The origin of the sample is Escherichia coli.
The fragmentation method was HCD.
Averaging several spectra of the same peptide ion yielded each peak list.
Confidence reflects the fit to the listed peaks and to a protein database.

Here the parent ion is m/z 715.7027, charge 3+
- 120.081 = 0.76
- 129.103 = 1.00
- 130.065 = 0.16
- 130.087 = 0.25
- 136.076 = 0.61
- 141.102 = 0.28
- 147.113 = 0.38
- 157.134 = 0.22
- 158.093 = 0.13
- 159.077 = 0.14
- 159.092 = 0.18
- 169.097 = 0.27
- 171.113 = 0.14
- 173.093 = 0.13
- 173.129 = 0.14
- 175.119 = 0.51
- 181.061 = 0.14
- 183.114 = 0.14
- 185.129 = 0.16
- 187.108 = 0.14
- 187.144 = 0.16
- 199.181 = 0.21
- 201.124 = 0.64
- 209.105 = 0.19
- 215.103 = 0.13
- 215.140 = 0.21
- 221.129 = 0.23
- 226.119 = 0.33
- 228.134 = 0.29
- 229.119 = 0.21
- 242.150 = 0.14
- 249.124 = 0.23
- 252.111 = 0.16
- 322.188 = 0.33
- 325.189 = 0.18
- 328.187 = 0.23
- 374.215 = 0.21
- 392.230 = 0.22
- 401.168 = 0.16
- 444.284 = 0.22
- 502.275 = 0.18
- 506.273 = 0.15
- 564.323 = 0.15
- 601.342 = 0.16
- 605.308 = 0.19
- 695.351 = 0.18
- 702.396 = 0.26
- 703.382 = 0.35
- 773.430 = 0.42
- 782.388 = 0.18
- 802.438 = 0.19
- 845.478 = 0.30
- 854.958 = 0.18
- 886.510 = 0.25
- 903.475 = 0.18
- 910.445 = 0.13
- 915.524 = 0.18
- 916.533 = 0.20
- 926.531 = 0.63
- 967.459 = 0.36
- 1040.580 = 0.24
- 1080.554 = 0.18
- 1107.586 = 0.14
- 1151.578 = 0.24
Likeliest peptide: TFETINPAN[Deamidated]GNVLATVQAAGR [0.60]; TFETINPANGN[Deamidated]VLATVQAAGR [0.15]; TFETIN[Deamidated]PANGNVLATVQAAGR [0.10]
Marked peaks, assuming the first:
120.08	immonium F
158.09	y1-NH3
175.12	y1
221.13	a2
249.12	b2
325.19	int INP
374.22	y4
502.28	y5
601.34	y6
702.40	y7
773.43	y8
886.51	y9